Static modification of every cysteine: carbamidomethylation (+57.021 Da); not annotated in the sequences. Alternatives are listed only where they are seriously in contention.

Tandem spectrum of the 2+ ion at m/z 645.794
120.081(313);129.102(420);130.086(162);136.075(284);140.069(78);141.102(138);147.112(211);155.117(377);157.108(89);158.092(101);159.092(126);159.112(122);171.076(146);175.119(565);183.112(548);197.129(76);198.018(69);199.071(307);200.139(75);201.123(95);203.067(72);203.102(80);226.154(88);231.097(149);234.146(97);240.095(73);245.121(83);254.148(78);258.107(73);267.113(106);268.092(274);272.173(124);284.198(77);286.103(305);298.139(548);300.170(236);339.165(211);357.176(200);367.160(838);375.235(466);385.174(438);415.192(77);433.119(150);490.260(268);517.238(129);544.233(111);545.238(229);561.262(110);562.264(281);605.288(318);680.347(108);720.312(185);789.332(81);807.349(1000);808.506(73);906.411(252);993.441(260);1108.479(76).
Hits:
1. [Delta:H(2)C(2)]-VGDSVSDDDISR (0.90)
Bond coverage: 9 of 11
Measured neutral mass: 1289.573 Da
Order not shown by the fragments: V1-G2, I10-S11
Matched peaks:
120.081(313) "?";129.102(420) "?";130.086(162) "?";136.075(284) "?";140.069(78) "?";141.102(138) "?";147.112(211) "?";155.117(377) "a2";157.108(89) "y1-18";158.092(101) "y1-17";159.092(126) "?";159.112(122) "?";171.076(146) "?";175.119(565) "y1";183.112(548) "b2";197.129(76) "?";198.018(69) "?";199.071(307) "?";200.139(75) "?";201.123(95) "internal IS";203.067(72) "internal DS";203.102(80) "?";226.154(88) "?";231.097(149) "?";234.146(97) "?";240.095(73) "?";245.121(83) "y2-17";254.148(78) "?";258.107(73) "?";267.113(106) "?";268.092(274) "?";272.173(124) "?";284.198(77) "?";286.103(305) "?";298.139(548) "b3";300.170(236) "?";339.165(211) "?";357.176(200) "a4";367.160(838) "b4-18";375.235(466) "y3";385.174(438) "b4";415.192(77) "?";433.119(150) "internal SDDD";490.260(268) "y4";517.238(129) "?";544.233(111) "?";545.238(229) "?";561.262(110) "?";562.264(281) "?";605.288(318) "y5";680.347(108) "?";720.312(185) "y6";789.332(81) "y7-18";807.349(1000) "y7";808.506(73) "?";906.411(252) "y8";993.441(260) "y9";1108.479(76) "y10".

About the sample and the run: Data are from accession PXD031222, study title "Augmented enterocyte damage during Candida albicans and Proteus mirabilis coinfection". Organisms in this study: Candida albicans and Proteus mirabilis HI4320. Recorded for this sample: strain: HI4320; medium: KBM cell culture medium; treatment: none (unconditioned medium); time: 5 h. Digestion enzyme: trypsin. The instrument was Q Exactive HF.